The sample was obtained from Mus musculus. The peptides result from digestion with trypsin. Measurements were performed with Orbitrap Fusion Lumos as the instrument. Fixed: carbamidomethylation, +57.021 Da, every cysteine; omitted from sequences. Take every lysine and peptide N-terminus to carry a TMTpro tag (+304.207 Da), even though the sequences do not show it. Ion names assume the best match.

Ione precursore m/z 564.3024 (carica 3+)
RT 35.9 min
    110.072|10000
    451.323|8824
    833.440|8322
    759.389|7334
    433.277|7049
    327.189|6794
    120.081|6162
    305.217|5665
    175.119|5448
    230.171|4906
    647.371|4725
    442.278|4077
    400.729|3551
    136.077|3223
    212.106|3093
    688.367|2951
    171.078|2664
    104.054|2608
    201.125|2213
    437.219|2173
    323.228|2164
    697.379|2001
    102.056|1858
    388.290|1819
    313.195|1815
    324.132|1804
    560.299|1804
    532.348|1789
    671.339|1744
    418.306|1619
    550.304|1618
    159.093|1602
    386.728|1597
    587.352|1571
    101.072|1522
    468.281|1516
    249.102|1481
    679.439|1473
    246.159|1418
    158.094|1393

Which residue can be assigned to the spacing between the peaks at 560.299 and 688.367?
Delta = 128.068; match: glutamine (Q) (residue mass 128.059).

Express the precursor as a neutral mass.
The neutral mass is 1689.885 Da, from (m/z − 1.00728) × 3.

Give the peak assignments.
101.072 [immonium Q]; 158.094 [y(1)-NH3]; 159.093 [immonium W]; 175.119 [y(1)]; 246.159 [y(2)]; 305.217 [whole tag]; 433.277 [b(1)]; 532.348 [b(2)]; 560.299 [y(4)]; 647.371 [b(3)]; 671.339 [y(5)-NH3]; 688.367 [y(5)]; 759.389 [y(6)]; 833.440 [b(5)]

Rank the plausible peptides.
* QVDADVAQQWAR, 99%

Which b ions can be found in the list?
b1, b2, b3 and b5.

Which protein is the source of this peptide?
NF-kappa-B inhibitor-interacting Ras-like protein 1 (Nkiras1, Q8CEC5), residues 129 to 140.